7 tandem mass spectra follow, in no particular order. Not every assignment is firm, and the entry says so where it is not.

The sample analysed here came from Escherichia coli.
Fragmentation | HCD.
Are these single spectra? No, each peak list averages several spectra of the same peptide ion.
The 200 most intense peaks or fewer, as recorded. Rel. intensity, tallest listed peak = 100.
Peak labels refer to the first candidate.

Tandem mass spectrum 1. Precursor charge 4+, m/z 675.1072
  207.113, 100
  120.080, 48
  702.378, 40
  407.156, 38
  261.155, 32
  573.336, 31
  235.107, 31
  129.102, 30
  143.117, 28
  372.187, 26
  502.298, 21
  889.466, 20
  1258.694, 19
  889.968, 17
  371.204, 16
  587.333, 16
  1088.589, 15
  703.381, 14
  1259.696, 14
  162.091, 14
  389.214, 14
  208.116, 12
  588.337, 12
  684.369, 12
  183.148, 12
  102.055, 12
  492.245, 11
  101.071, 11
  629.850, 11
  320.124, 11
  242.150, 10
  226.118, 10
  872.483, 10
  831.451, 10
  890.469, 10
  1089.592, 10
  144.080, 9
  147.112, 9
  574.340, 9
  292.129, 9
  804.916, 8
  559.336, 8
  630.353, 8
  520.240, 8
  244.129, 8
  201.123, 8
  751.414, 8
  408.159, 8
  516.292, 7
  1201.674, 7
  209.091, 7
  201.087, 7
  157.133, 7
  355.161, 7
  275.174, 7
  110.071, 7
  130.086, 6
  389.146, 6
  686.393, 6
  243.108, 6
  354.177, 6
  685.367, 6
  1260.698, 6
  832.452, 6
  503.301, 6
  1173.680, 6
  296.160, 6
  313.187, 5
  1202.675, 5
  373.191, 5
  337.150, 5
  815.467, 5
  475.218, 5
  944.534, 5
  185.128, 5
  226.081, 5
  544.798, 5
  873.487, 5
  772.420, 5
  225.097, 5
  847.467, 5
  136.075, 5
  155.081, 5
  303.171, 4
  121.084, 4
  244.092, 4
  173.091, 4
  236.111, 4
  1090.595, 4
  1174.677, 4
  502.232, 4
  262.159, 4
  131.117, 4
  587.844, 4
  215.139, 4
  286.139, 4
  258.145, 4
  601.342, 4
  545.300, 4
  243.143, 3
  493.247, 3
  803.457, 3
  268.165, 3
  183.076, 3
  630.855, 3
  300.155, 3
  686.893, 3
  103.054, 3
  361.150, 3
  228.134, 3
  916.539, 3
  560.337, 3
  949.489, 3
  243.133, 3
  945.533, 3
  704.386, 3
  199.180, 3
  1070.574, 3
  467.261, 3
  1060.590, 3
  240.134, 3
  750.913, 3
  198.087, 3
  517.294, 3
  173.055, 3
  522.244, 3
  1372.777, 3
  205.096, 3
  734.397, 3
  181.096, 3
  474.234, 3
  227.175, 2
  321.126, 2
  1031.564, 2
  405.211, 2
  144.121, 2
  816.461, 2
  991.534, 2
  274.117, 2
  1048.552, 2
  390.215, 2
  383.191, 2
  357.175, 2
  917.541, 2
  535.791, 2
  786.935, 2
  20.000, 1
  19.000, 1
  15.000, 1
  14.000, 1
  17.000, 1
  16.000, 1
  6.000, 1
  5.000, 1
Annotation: [(101.071, "Imm-Q"), (102.055, "Imm-E"), (110.071, "Imm-H"), (120.080, "Imm-F"), (121.084, "Imm-F isotope"), (129.102, "y1-H2O"), (130.086, "y1-NH3"), (147.112, "y1"), (157.133, "int(AL-CO)"), (173.055, "int(GD)"), (173.091, "int(EA-CO)"), (183.076, "int(EA-H2O)"), (185.128, "int(AL)"), (201.087, "int(EA)"), (205.096, "int(FG)"), (207.113, "a2"), (208.116, "a2 isotope"), (215.139, "int(IE-CO)"), (228.134, "int(GIG)"), (235.107, "b2"), (236.111, "b2 isotope"), (240.134, "int(IS(+57.02)-H2O)"), (242.150, "int(LQ)"), (243.108, "int(QN)"), (243.133, "int(IE)"), (243.143, "y2-H2O"), (244.129, "y2-NH3"), (258.145, "int(IS(+57.02))"), (261.155, "y2"), (262.159, "y2 isotope"), (274.117, "b3-H2O"), (286.139, "int(GDI)"), (292.129, "b3"), (300.155, "int(GIE)"), (313.187, "int(ALQ)"), (320.124, "int(FGD)"), (321.126, "int(FGD) isotope"), (371.204, "y3-H2O"), (372.187, "y3-NH3"), (373.191, "y3-NH3 isotope"), (383.191, "int(GDIP)"), (389.146, "b4-H2O"), (389.214, "y3"), (390.215, "y3 isotope"), (405.211, "int(FIS(+57.02))"), (407.156, "b4"), (408.159, "b4 isotope"), (492.245, "a5"), (493.247, "a5 isotope"), (502.232, "b5-H2O"), (502.298, "y4"), (503.301, "y4 isotope"), (520.240, "b5"), (573.336, "y5"), (574.340, "y5 isotope"), (684.369, "y6-H2O"), (685.367, "y6-H2O isotope"), (702.378, "y6"), (703.381, "y6 isotope"), (704.386, "y6 2nd isotope"), (772.420, "y14^2+"), (815.467, "y7"), (816.461, "y7 isotope"), (872.483, "y8"), (873.487, "y8 isotope")]
Best candidate: SFGDIPLVHGMPFIS(+57.02)GIGIEALQNK
ID confidence: almost certain
Modified residues: carbamidomethylation on S15
Intensity explained: 59%
Cleavages seen: 13 of 24
Order not shown by the fragments: S1-F2, P6-M11, P12-I17

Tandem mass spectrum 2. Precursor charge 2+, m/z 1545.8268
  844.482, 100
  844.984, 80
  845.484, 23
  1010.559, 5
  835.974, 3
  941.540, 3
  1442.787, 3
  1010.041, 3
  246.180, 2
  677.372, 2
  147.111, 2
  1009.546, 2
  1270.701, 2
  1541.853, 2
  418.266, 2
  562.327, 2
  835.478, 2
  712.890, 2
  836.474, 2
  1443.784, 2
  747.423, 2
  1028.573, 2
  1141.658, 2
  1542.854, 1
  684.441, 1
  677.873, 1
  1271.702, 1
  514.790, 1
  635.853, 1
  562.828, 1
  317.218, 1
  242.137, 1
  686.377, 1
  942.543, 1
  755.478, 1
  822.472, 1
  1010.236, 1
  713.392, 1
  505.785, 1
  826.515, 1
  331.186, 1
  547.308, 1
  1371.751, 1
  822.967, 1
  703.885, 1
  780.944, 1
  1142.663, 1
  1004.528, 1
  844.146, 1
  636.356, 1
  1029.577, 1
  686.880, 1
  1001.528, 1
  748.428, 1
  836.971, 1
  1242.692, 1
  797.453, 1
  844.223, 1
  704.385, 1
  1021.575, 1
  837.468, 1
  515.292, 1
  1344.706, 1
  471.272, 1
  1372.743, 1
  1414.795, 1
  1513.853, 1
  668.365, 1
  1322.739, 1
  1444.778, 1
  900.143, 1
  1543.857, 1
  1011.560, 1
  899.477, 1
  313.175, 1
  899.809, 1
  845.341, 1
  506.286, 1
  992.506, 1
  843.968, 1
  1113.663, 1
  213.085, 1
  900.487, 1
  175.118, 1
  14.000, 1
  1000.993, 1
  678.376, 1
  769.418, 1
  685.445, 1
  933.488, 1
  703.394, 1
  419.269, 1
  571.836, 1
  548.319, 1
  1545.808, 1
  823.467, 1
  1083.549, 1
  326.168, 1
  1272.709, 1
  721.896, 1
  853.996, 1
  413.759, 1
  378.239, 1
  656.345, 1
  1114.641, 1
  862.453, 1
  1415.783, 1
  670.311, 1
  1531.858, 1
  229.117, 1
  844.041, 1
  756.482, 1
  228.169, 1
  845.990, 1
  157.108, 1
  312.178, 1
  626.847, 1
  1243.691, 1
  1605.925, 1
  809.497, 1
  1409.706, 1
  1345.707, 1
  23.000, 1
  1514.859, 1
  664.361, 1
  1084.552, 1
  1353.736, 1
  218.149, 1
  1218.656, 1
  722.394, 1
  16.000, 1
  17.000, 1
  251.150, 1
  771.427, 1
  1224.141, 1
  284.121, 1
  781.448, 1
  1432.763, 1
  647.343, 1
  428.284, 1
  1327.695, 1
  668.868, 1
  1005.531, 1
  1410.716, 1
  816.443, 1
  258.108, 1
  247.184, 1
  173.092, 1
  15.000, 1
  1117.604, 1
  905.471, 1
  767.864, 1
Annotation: [(147.111, "y1"), (173.092, "int(TA)"), (228.169, "y2-H2O"), (229.117, "int(VE)"), (246.180, "y2"), (247.184, "y2 isotope"), (258.108, "int(AAD)"), (317.218, "y3"), (418.266, "y4"), (419.269, "y4 isotope"), (547.308, "y5"), (548.319, "y5 isotope"), (747.423, "y7"), (748.428, "y7 isotope"), (835.478, "y16-H2O^2+"), (835.974, "y16-NH3^2+"), (836.474, "y16-NH3^2+ isotope"), (836.971, "y16-NH3^2+ 2nd isotope"), (837.468, "y16-NH3^2+ 3rd isotope"), (844.482, "y16^2+"), (844.984, "y16^2+ isotope"), (845.484, "y16^2+ 2nd isotope"), (845.990, "y16^2+ 3rd isotope"), (862.453, "y8"), (933.488, "y9"), (1004.528, "y10"), (1005.531, "y10 isotope"), (1117.604, "y11"), (1218.656, "y12"), (1513.853, "y15-H2O"), (1514.859, "y15-H2O isotope"), (1531.858, "y15"), (1545.808, "precursor^2+")]
Best candidate: M(+15.99)QVSVETTQGLGRRVTITIAADSIETAVK
ID confidence: about even

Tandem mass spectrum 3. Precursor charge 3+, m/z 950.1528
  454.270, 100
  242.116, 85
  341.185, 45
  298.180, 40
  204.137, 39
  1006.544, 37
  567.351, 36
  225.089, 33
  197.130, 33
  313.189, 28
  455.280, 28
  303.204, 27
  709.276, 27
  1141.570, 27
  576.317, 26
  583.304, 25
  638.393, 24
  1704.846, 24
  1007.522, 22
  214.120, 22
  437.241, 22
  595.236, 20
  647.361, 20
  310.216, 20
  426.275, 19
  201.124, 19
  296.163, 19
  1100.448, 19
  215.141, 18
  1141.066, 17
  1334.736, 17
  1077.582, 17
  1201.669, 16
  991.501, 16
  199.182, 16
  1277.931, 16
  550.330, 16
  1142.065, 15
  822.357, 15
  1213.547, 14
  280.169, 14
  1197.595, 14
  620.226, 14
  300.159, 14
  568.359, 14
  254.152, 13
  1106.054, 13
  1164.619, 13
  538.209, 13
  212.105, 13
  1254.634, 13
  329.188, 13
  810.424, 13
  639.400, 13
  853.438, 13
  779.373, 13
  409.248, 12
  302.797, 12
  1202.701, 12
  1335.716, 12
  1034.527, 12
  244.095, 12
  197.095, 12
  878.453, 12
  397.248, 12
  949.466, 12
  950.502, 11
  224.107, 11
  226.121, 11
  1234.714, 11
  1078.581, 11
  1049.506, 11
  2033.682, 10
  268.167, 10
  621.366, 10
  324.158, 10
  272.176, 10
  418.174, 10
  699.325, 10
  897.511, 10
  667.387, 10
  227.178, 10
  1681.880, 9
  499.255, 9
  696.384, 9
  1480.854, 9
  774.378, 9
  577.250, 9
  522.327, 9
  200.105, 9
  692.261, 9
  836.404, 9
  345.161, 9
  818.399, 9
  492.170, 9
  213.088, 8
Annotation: [(204.137, "y2"), (225.089, "b2-H2O"), (268.167, "int(APV)"), (300.159, "int(ALD)"), (303.204, "y3"), (310.216, "int(PVL)"), (324.158, "b3-H2O"), (329.188, "int(KEA)"), (345.161, "int(AC(+57.02)L)"), (437.241, "b4-H2O"), (499.255, "int(PTGDK)"), (550.330, "b5-H2O"), (576.317, "y5"), (621.366, "b6-H2O"), (647.361, "y6"), (810.424, "y7"), (991.501, "y18^2+"), (1006.544, "y9"), (1077.582, "y10"), (1078.581, "y10 isotope"), (1141.066, "y21^2+"), (1141.570, "y21^2+ isotope"), (1142.065, "y21^2+ 2nd isotope"), (1197.595, "y22^2+"), (1334.736, "y12"), (1704.846, "y16")]
Best candidate: (+58.01)-SPVLLALDYNPTGDKEAPVYAC(+57.02)LVGK
ID confidence: highly likely
Modified residues: carboxymethylation on the N-terminus and carbamidomethylation on C22
Intensity explained: 29%
Cleavages seen: 12 of 25
Order not shown by the fragments: S1-L4, A6-D8, Y9-N10, P11-D14, K15-E16, P18-V19, C22-L23, G25-K26

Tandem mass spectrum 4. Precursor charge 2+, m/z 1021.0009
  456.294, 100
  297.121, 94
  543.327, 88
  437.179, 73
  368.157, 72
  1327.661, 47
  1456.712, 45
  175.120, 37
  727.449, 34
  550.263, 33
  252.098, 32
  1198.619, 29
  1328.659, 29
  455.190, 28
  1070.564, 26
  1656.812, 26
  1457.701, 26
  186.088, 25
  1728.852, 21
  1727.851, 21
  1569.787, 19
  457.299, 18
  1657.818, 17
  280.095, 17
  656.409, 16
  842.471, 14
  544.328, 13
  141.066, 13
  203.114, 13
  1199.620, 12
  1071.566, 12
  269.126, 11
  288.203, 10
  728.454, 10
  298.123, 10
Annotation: [(175.120, "y1"), (186.088, "b1"), (288.203, "y2"), (297.121, "b2-NH3"), (298.123, "b2-NH3 isotope"), (368.157, "b3-NH3"), (455.190, "b4-NH3"), (456.294, "y4"), (457.299, "y4 isotope"), (543.327, "y5"), (544.328, "y5 isotope"), (656.409, "y6"), (727.449, "y7"), (728.454, "y7 isotope"), (842.471, "y8"), (1070.564, "y10"), (1071.566, "y10 isotope"), (1198.619, "y11"), (1199.620, "y11 isotope"), (1327.661, "y12"), (1328.659, "y12 isotope"), (1456.712, "y13"), (1457.701, "y13 isotope"), (1569.787, "y14"), (1656.812, "y15"), (1657.818, "y15 isotope"), (1727.851, "y16"), (1728.852, "y16 isotope")]
Best candidate: (+57.02)-QQASLEEQNNDALSPAIR
ID confidence: almost certain
Modified residues: carbamidomethylation on the N-terminus
Intensity explained: 82%
Cleavages seen: 15 of 17
Order not shown by the fragments: P15-A16

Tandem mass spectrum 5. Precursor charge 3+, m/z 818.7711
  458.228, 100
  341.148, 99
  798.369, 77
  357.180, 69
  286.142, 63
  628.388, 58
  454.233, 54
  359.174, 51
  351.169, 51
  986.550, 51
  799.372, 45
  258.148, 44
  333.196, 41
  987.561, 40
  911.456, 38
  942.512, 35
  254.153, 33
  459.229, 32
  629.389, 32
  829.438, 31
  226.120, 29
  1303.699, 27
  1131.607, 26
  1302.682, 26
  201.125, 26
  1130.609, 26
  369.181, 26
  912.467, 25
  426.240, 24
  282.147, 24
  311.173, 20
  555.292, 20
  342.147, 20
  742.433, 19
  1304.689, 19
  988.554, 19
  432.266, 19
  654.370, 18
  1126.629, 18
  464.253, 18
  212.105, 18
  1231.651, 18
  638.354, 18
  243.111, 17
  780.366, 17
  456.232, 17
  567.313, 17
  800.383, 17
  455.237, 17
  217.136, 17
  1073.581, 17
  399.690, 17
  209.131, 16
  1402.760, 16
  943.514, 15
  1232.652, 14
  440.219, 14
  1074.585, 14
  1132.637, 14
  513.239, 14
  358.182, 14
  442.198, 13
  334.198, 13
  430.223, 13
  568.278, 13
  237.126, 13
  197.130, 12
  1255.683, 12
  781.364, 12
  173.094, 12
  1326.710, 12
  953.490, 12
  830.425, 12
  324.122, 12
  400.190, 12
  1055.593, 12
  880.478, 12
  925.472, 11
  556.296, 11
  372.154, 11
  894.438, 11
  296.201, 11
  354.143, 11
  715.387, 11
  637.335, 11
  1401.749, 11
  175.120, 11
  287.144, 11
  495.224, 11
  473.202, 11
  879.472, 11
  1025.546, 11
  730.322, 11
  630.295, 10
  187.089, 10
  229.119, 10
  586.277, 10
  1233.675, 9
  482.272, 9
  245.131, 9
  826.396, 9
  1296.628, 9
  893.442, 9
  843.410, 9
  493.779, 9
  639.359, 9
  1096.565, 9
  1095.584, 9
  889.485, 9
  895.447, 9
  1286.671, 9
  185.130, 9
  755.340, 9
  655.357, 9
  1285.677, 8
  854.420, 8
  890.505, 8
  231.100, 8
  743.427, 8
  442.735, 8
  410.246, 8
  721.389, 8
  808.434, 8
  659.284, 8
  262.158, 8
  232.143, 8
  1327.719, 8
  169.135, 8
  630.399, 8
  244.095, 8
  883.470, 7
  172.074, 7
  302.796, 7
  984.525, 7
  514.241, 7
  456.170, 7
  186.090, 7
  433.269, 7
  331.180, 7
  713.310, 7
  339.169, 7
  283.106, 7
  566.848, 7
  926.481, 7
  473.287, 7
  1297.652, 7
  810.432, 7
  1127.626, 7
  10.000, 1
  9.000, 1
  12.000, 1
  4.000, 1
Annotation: [(175.120, "y1"), (232.143, "y2"), (473.287, "y4"), (482.272, "b9-H2O^2+"), (555.292, "y10-NH3^2+"), (655.357, "y12-NH3^2+"), (715.387, "y6"), (829.438, "y7"), (925.472, "y8-NH3"), (926.481, "y8-NH3 isotope"), (942.512, "y8"), (943.514, "y8 isotope"), (1055.593, "y9"), (1126.629, "y10"), (1127.626, "y10 isotope"), (1131.607, "b21-H2O^2+"), (1255.683, "y11"), (1326.710, "y12"), (1327.719, "y12 isotope")]
Best candidate: (+42.01)-EISLAEAPKFAEAIINNQIQGR
ID confidence: about even
Runners-up: EISLAEAPK(+42.01)FAEAIINNQIQGR, about even
Same sequence; the site is what is uncertain.

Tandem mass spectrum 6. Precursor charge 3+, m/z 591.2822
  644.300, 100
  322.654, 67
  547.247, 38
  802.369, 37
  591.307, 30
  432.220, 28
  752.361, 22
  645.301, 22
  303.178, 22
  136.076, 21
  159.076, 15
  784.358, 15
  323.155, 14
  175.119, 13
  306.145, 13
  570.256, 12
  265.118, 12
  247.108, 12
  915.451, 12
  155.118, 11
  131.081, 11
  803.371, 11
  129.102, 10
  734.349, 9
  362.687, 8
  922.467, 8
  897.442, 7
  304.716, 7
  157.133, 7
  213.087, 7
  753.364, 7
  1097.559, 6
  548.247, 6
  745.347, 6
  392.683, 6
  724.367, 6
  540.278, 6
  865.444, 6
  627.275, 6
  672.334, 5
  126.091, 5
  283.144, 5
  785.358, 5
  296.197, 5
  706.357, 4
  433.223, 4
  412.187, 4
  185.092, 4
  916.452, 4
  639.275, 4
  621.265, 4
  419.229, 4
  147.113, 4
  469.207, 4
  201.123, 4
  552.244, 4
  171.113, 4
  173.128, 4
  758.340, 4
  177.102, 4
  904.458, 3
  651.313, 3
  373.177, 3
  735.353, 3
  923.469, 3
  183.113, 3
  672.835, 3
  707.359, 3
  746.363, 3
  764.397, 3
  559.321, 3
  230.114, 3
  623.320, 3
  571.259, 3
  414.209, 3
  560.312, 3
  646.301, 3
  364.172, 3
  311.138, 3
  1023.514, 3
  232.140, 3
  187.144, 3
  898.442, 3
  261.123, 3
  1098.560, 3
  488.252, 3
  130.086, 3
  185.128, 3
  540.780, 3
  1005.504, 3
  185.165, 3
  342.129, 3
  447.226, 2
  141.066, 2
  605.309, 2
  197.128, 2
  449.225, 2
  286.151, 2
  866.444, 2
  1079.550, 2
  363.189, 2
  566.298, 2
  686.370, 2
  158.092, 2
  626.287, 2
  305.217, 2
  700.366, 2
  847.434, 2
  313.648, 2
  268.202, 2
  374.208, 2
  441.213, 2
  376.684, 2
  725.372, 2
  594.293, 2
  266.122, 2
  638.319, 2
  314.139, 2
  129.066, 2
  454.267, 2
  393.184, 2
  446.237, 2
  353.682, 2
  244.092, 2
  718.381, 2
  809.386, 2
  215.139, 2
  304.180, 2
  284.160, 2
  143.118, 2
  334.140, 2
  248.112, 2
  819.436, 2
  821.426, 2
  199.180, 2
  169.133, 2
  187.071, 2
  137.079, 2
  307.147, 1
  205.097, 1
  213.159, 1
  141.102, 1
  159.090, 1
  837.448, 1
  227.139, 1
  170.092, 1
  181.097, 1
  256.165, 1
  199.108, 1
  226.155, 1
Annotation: [(131.081, "a2"), (136.076, "Imm-Y"), (137.079, "Imm-Y isotope"), (141.066, "b2-H2O"), (143.118, "int(IG-CO)"), (158.092, "y1-NH3"), (159.076, "b2"), (171.113, "int(IG)"), (173.128, "int(SL-CO)"), (175.119, "y1"), (177.102, "int(GF-CO)"), (181.097, "int(TP-H2O)"), (183.113, "int(SL-H2O)"), (185.092, "int(PD-CO)"), (199.108, "int(TP)"), (201.123, "int(SL)"), (205.097, "int(GF)"), (213.087, "int(PD)"), (283.144, "int(FY-CO)"), (286.151, "y2-NH3"), (303.178, "y2"), (304.180, "y2 isotope"), (306.145, "b3"), (307.147, "b3 isotope"), (311.138, "int(FY)"), (313.648, "y5-H2O^2+"), (314.139, "y5-NH3^2+"), (322.654, "y5^2+"), (323.155, "y5^2+ isotope"), (342.129, "int(PDE)"), (364.172, "y6-H2O^2+"), (373.177, "y6^2+"), (392.683, "y7-H2O^2+"), (393.184, "y7-H2O^2+ isotope"), (414.209, "y3-H2O"), (432.220, "y3"), (433.223, "y3 isotope"), (441.213, "a4"), (449.225, "y8-H2O^2+"), (469.207, "b4"), (547.247, "y4"), (548.247, "y4 isotope"), (552.244, "int(YM(+57.02)SL)"), (626.287, "y5-H2O"), (627.275, "y5-NH3"), (644.300, "y5"), (645.301, "y5 isotope"), (646.301, "y5 2nd isotope"), (745.347, "y6"), (746.363, "y6 isotope"), (784.358, "y7-H2O"), (785.358, "y7-H2O isotope"), (802.369, "y7"), (803.371, "y7 isotope"), (897.442, "y8-H2O"), (898.442, "y8-H2O isotope"), (915.451, "y8"), (916.452, "y8 isotope"), (1097.559, "y10-H2O"), (1098.560, "y10-H2O isotope")]
Best candidate: TGFYM(+57.02)SLIGTPDEQR
ID confidence: almost certain
Modified residues: carbamidomethylation on M5
Intensity explained: 62%
Cleavages seen: 11 of 14
Order not shown by the fragments: T1-G2, M5-L7

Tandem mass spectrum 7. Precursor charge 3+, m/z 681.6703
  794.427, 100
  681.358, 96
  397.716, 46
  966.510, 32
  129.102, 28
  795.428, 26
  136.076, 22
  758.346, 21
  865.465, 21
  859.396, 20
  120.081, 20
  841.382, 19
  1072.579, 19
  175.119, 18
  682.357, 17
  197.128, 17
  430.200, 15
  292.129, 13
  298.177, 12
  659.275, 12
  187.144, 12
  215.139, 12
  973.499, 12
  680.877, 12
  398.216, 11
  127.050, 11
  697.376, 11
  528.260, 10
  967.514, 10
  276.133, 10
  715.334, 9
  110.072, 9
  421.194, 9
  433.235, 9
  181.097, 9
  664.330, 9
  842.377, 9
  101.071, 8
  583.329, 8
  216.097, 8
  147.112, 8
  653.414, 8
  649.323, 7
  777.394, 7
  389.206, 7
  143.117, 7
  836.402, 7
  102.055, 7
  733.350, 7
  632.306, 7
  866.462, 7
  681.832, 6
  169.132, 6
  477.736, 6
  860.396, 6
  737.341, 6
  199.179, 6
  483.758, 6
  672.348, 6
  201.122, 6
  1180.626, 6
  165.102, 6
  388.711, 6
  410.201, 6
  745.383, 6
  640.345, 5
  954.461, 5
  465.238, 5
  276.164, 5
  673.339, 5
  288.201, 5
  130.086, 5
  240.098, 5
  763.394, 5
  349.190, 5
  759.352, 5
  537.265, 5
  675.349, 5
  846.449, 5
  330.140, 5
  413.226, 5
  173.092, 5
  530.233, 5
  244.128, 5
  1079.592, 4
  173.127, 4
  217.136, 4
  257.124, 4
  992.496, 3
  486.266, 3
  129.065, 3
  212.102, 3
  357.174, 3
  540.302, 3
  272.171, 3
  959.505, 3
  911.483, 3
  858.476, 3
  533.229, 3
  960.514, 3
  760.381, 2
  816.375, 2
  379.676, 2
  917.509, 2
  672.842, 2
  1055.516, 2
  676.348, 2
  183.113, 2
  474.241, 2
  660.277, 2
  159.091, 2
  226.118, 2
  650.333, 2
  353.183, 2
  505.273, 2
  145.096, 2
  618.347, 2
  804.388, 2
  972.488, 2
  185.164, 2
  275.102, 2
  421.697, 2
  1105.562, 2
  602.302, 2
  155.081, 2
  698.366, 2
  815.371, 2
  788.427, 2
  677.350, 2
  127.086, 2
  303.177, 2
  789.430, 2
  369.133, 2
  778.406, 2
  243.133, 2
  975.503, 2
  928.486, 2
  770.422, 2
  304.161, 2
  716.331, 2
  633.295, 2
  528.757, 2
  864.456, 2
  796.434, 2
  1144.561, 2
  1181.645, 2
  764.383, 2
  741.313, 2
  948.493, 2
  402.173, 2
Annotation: [(101.071, "Imm-Q"), (102.055, "Imm-E"), (110.072, "Imm-H"), (120.081, "Imm-F"), (175.119, "y1"), (276.164, "y2"), (349.190, "y6^2+"), (357.174, "int(QEV)"), (388.711, "y7-H2O^2+"), (389.206, "y7-NH3^2+"), (397.716, "y7^2+"), (398.216, "y7^2+ isotope"), (413.226, "y3"), (433.235, "y8^2+"), (483.758, "y9^2+"), (533.229, "int(FQQE)"), (540.302, "y10^2+"), (583.329, "y5"), (697.376, "y6"), (777.394, "y7-NH3"), (778.406, "y7-NH3 isotope"), (794.427, "y7"), (795.428, "y7 isotope"), (796.434, "y7 2nd isotope"), (865.465, "y8"), (866.462, "y8 isotope"), (948.493, "y9-H2O"), (966.510, "y9"), (967.514, "y9 isotope"), (1079.592, "y10")]
Best candidate: (+100.02)-MFQQEVTITAPNGLHTR
ID confidence: almost certain
Modified residues: succinylation on the N-terminus
Intensity explained: 34%
Cleavages seen: 9 of 16
Order not shown by the fragments: M1-T7, G13-L14